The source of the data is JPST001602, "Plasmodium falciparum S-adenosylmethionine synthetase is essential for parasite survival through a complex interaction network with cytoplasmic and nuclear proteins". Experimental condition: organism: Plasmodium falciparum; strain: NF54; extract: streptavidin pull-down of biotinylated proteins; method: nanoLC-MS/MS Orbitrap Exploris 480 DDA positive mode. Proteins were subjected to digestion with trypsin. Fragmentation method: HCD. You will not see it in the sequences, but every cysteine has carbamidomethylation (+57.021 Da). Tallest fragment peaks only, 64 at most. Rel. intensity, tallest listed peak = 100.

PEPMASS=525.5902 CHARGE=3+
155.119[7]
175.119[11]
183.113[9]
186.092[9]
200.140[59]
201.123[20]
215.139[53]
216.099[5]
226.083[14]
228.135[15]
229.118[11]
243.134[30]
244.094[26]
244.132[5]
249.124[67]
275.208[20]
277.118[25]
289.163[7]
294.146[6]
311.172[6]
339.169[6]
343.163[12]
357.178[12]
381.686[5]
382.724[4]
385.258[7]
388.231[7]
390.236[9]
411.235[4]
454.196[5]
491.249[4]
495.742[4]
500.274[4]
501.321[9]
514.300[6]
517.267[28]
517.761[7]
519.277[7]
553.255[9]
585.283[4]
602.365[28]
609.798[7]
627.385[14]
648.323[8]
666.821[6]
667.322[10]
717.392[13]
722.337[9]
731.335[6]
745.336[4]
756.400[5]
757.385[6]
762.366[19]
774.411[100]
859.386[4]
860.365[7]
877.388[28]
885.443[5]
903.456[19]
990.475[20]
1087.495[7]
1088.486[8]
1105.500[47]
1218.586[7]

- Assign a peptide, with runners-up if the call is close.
  IENIDLDNEEDKK, probability 0.99

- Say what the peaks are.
  a2: 215.139
y9: 1105.500
b2: 243.134
y7: 877.388
y8: 990.475
y2: 275.208
y6: 762.366
b3: 357.178
int. NID: 343.163
y9(2+): 553.255
y12-H2O(2+): 722.337
y3: 390.236
y5: 648.323
y9-NH3: 1088.486
y4: 519.277
y9-H2O: 1087.495
y10(2+): 609.798
y7-NH3: 860.365
y10: 1218.586
b3-H2O: 339.169
y12(2+): 731.335
y11(2+): 666.821
y6(2+): 381.686
y8(2+): 495.742
b5: 585.283
y7-H2O: 859.386
y6-NH3: 745.336
Likely interfering peptide: FEGDTLVNR (2+), giving y1 175.119, b2 277.118, y2 289.163, y3 388.231, y5 602.365, y6 717.392, y7 774.411, y8 903.456